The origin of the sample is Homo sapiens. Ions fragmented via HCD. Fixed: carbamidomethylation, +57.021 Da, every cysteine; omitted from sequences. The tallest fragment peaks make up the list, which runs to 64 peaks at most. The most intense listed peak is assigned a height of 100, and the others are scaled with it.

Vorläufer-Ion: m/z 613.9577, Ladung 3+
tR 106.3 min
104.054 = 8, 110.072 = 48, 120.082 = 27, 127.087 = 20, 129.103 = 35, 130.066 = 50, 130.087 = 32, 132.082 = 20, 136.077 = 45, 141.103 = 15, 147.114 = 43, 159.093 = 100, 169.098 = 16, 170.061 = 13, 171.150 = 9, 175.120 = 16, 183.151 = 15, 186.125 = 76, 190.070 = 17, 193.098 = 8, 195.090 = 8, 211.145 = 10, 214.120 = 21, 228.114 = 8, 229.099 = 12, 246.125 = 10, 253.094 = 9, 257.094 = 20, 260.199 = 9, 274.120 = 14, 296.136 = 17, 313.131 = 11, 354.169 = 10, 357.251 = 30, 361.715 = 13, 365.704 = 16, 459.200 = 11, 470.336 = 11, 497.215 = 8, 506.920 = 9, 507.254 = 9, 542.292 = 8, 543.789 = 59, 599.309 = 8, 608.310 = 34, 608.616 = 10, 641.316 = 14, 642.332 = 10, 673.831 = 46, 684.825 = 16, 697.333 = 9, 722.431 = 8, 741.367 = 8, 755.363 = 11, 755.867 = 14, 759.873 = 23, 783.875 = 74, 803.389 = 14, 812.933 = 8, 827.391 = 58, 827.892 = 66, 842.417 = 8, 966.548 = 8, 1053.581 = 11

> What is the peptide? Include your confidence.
{"WSGYMEGAVEAGERAAR": 0.99}

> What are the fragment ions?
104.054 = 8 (immonium M), 110.072 = 48 (unassigned), 120.082 = 27 (unassigned), 127.087 = 20 (unassigned), 129.103 = 35 (unassigned), 130.066 = 50 (unassigned), 130.087 = 32 (unassigned), 132.082 = 20 (unassigned), 136.077 = 45 (immonium Y), 141.103 = 15 (unassigned), 147.114 = 43 (unassigned), 159.093 = 100 (immonium W), 169.098 = 16 (unassigned), 170.061 = 13 (unassigned), 171.150 = 9 (unassigned), 175.120 = 16 (y1), 183.151 = 15 (unassigned), 186.125 = 76 (unassigned), 190.070 = 17 (unassigned), 193.098 = 8 (unassigned), 195.090 = 8 (unassigned), 211.145 = 10 (unassigned), 214.120 = 21 (unassigned), 228.114 = 8 (unassigned), 229.099 = 12 (unassigned), 246.125 = 10 (a2), 253.094 = 9 (unassigned), 257.094 = 20 (unassigned), 260.199 = 9 (unassigned), 274.120 = 14 (b2), 296.136 = 17 (unassigned), 313.131 = 11 (b3-H2O), 354.169 = 10 (unassigned), 357.251 = 30 (unassigned), 361.715 = 13 (unassigned), 365.704 = 16 (y7²⁺), 459.200 = 11 (unassigned), 470.336 = 11 (unassigned), 497.215 = 8 (unassigned), 506.920 = 9 (unassigned), 507.254 = 9 (unassigned), 542.292 = 8 (unassigned), 543.789 = 59 (y11²⁺), 599.309 = 8 (y12-H2O²⁺), 608.310 = 34 (y12²⁺), 608.616 = 10 (unassigned), 641.316 = 14 (unassigned), 642.332 = 10 (y6-NH3), 673.831 = 46 (y13²⁺), 684.825 = 16 (unassigned), 697.333 = 9 (unassigned), 722.431 = 8 (unassigned), 741.367 = 8 (unassigned), 755.363 = 11 (y14²⁺), 755.867 = 14 (y14²⁺ iso1), 759.873 = 23 (unassigned), 783.875 = 74 (y15²⁺), 803.389 = 14 (unassigned), 812.933 = 8 (unassigned), 827.391 = 58 (y16²⁺), 827.892 = 66 (y16²⁺ iso1), 842.417 = 8 (y8-NH3), 966.548 = 8 (unassigned), 1053.581 = 11 (unassigned)

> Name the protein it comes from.
Amine oxidase [flavin-containing] B (MAOB, P27338), residues 432 to 448; the same sequence is also encoded elsewhere (other genes: 1).

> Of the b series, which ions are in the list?
b2.